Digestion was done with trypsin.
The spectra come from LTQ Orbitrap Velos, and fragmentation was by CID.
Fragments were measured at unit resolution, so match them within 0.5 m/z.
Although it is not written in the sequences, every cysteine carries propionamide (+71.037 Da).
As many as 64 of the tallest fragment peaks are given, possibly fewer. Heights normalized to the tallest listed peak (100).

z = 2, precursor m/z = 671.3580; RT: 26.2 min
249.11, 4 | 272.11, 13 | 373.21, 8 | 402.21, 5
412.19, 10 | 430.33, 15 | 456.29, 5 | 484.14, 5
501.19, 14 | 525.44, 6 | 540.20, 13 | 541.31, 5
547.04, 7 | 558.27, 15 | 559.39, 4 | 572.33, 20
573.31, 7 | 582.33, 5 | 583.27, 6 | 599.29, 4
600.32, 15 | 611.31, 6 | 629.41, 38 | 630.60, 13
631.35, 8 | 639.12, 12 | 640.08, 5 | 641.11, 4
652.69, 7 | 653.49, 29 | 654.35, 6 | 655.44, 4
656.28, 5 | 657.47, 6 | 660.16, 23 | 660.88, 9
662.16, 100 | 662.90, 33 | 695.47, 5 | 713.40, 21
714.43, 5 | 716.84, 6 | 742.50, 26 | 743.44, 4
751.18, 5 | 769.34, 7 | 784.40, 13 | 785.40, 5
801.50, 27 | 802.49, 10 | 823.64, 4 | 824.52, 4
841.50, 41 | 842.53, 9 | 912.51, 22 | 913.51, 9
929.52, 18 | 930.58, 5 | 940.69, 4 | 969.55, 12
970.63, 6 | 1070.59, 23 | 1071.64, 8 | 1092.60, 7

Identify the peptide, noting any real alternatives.
ASDQVVIAQGTPR - 0.99

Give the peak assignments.
662.16 [p-H2O++]; 841.50 [y8+]; 629.41 [y6+]; 742.50 [y7+]; 1070.59 [b11+]; 912.51 [b9+]; 713.40 [b7+]; 572.33 [a6+]; 558.27 [y5+]; 600.32 [b6+]; 430.33 [y4+]; 501.19 [b5+]; 784.40 [b8+]; 272.11 [y2+]; 630.60 [y6+ iso1]; 969.55 [b10+]; 412.19 [y4-H2O+ or y8-H2O++]; 842.53 [y8+ iso1]; 913.51 [b9+ iso1]; 1071.64 [b11+ iso1]; 373.21 [y3+]; 611.31 [y6-H2O+]; 583.27 [b6-NH3+]; 970.63 [b10+ iso1]; 714.43 [b7+ iso1]; 695.47 [b7-H2O+]; 484.14 [b5-NH3+]; 402.21 [b4+]; 582.33 [b6-H2O+]; 785.40 [b8+ iso1]; 940.69 [y9+]; 743.44 [y7+ iso1]; 559.39 [y5+ iso1]

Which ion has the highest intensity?
The signal at m/z 662.16 is annotated p-H2O++: the whole peptide after loss of water.

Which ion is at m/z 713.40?
m/z 713.40 is due to b7+, that is, the first 7 residues (ASDQVVI), charge 1+.

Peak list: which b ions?
b4, b5, b6, b7, b8, b9, b10 and b11.